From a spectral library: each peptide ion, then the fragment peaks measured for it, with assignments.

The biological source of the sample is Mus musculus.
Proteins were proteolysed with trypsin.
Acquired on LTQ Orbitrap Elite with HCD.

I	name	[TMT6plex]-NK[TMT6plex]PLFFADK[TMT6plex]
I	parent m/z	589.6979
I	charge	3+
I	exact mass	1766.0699
m/z,INTENSITY %,ion
120.081,12.4,imm(F)
173.150,7.7,
178.212,7.3,
183.149,5.2,int(PL-CO)
186.153,6.5,
188.160,6.2,
211.144,6.1,int(PL)
219.148,5.4,
230.170,100.0,whole tag
313.245,5.3,
316.218,7.5,a1
337.242,44.6,
344.214,20.2,b1
351.239,31.2,b2^2+
361.240,11.5,
376.276,56.4,y1
399.766,6.9,b3^2+
442.310,42.9,
456.308,30.3,b4^2+
491.303,17.1,y2
496.738,7.5,
515.845,26.1,
529.843,24.1,b5^2+
544.344,13.4,
546.356,8.7,
562.340,26.1,y3
603.380,10.1,b6^2+
673.477,6.2,a2
696.411,13.4,b8^2+
701.472,9.0,b2
709.409,25.5,y4
726.489,5.5,
805.480,25.7,
806.985,25.2,
856.477,19.1,y5
1058.677,5.8,b5
1066.613,27.3,y7
1452.825,13.4,
1456.850,8.5,
1458.838,8.0,
Certainty: confident, 99%

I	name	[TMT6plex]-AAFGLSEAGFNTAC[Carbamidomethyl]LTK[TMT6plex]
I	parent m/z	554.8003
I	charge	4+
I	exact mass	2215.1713
m/z,INTENSITY %,ion
110.071,14.5,
120.081,82.3,imm(F)
133.043,14.4,imm(C(cam))
136.075,20.0,
166.053,53.2,
178.209,49.5,
215.140,14.2,
230.170,98.0,whole tag
279.137,23.3,
300.173,18.2,
301.206,15.9,b1
301.244,14.1,
329.239,46.5,
342.175,33.1,
343.180,38.2,
343.253,41.1,
347.136,39.7,
372.244,28.1,b2
376.275,83.7,y1
393.234,14.7,
442.323,99.8,
456.337,24.1,
477.324,75.8,y2
519.312,24.0,b3
528.337,16.4,
529.323,21.5,
563.339,34.7,
576.335,100.0,b4
590.406,37.9,y3
613.415,15.4,
615.372,36.0,
641.423,20.9,
661.422,15.8,a5
689.418,37.2,b5
703.434,25.5,
710.372,20.0,
731.433,63.3,
750.436,34.4,y4
758.440,22.3,b6-H2O
830.499,24.7,
Certainty: confident, 99%

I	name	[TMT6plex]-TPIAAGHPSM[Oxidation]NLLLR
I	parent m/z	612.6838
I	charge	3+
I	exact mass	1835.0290
m/z,INTENSITY %,ion
110.072,66.2,imm(H)
157.097,5.4,int(PS-CO)
167.093,14.1,
175.119,19.8,y1
183.150,7.4,
185.092,4.3,int(PS)
200.642,4.5,
230.171,16.6,whole tag
235.119,4.5,int(HP)
282.181,4.6,int(PIA)
287.192,6.5,
288.203,4.7,y2
303.223,11.5,a1
331.218,42.4,b1
382.173,4.5,
384.248,4.6,
401.287,5.5,y3
425.262,8.6,
439.260,4.8,b7^2+
448.271,4.4,
455.298,7.5,
495.256,5.2,
513.360,11.3,a3
514.370,5.6,y4
519.304,4.6,
541.356,24.2,b3
584.398,7.3,
628.415,10.0,y5
655.435,5.5,a5
683.430,34.5,b5
685.438,6.1,
711.454,13.7,y6-CH4SO
740.452,75.0,b6
798.484,35.0,y7-CH4SO
824.501,7.1,
849.516,9.2,a7
862.483,7.1,y7
877.518,12.7,b7
895.537,100.0,y8-CH4SO
959.536,10.3,y8
Certainty: confident, 99%